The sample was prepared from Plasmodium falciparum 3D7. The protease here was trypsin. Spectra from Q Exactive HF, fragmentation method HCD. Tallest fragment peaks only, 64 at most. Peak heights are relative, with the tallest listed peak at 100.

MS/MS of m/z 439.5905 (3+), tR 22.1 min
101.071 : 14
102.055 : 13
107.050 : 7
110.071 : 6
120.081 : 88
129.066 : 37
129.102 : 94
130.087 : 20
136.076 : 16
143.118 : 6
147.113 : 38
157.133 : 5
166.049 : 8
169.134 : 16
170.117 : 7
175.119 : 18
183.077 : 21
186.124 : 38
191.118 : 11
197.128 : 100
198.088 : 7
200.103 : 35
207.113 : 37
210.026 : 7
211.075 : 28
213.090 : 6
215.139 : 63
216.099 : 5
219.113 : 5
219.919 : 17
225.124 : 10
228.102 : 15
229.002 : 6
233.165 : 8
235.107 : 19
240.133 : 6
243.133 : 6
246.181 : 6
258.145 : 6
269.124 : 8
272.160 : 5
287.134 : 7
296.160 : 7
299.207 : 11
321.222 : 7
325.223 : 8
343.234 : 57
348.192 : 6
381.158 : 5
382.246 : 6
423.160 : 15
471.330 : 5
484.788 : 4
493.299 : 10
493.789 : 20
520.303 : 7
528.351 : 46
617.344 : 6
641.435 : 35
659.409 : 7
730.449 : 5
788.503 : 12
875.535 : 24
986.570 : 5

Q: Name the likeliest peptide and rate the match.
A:
1. EIAQSFLGKPVK (prob. 99%)

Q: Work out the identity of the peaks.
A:
y1-18 129.102
imm(F) 120.081
a2 215.139
y3 343.234
y5 528.351
y1 147.113
y6 641.435
y8 875.535
y1-17 130.087
y9-17^2 493.789
imm(Q) 101.071
a1 102.055
y7 788.503
int LGK 299.207
b2-18 225.124
y9-18^2 493.299
y3-18 325.223
int AQS-18 269.124
int AQS 287.134
y6^2 321.222
b3-18 296.160
int GKPV 382.246
y2 246.181
int SFL 348.192
b2 243.133
y4 471.330
y9-17 986.570

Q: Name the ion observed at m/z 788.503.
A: That peak, m/z 788.503, is y7: the last 7 residues (FLGKPVK), charge 1+.

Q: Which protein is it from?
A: Endoplasmic reticulum chaperone BIP (PF3D7_0917900, Q8I2X4), residues 153 to 164.

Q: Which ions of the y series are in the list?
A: y1, y2, y3, y4, y5, y6, y7 and y8.